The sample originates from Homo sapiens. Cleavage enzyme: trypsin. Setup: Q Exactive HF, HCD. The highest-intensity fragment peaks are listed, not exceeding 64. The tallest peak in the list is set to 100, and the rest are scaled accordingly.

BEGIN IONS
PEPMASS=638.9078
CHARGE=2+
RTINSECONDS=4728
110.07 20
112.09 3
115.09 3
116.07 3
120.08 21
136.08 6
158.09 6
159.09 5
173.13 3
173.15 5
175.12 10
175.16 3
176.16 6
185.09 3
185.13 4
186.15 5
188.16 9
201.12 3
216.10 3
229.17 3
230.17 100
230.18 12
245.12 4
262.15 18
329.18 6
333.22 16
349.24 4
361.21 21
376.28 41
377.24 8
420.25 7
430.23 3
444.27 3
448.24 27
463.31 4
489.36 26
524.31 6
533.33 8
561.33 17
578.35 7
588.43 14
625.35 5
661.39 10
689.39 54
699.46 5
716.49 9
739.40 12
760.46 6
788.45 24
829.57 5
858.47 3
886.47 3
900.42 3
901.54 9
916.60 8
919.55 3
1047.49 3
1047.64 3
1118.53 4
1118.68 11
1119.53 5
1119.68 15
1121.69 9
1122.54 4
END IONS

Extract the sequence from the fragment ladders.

For precursor m/z 638.9078 and charge 2+: neutral mass 1275.801 Da.

Stepping through the y ions from the C-terminus, beginning from water plus a proton (19.018):
y1 376.28: +357.26 = K(+229.16)
y2 489.36: +113.08 = L/I
y3 588.43: +99.07 = V
y4 716.49: +128.06 = Q
y5 829.57: +113.08 = L/I
y6 916.60: +87.03 = S
The last y ion falls 360.21 short of MH+, which corresponds to M with the terminal +229.16

With a proton (1.007) as the starting point, the b ladder from the N-terminus reads:
b1 361.21: +360.20 = M with the terminal +229.16
b2 448.24: +87.03 = S
b3 561.33: +113.09 = L/I
b4 689.39: +128.06 = Q
b5 788.45: +99.06 = V
b6 901.54: +113.09 = L/I
The gap from the last b ion to the whole peptide (MH+, less water) is 357.26, which corresponds to K(+229.16)

Record: peptide [TMT6plex]-MSLQVIK[TMT6plex], matched; mass 1275.799 Da, calculated. The steps do not tell L from I, so the letters chosen there are not shown by the ladders.

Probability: 99%
Matched peaks: 230.17 whole tag, 689.39 b4, 376.28 y1, 448.24 b2, 489.36 y2, 788.45 b5, 361.21 b1, 561.33 b3, 333.22 a1, 588.43 y3, 661.39 a4, 716.49 y4, 901.54 b6, 916.60 y6, 533.33 a3, 420.25 a2, 329.18 int(SLQ), 760.46 a5, 699.46 y4-NH3, 829.57 y5, 430.23 b2-H2O, 173.13 int(SL-CO), 201.12 int(SL)